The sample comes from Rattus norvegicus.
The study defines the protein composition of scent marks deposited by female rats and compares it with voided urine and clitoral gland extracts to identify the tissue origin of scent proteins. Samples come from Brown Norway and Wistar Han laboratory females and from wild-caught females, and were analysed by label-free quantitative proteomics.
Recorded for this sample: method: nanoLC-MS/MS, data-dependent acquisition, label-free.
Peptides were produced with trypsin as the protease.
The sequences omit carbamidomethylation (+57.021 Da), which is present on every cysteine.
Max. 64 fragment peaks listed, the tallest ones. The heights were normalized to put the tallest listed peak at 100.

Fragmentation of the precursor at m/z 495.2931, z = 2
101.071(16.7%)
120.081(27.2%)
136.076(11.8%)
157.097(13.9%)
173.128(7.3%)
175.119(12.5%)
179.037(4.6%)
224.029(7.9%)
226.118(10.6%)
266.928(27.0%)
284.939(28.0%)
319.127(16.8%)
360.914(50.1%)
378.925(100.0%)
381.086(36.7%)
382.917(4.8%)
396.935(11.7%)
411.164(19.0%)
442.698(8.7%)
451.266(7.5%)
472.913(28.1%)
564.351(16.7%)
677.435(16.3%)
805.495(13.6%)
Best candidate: SPQILIYR (0.50) / SPQLLIYR (0.50)
These differ only by I and L, which have the same mass.
Measured neutral mass: 988.572 Da
Annotated peaks under the best match:
mz,ion
101.07,immonium Q
136.08,immonium Y
157.10,a2
175.12,y1
451.27,y3
564.35,y4
677.44,y5
805.50,y6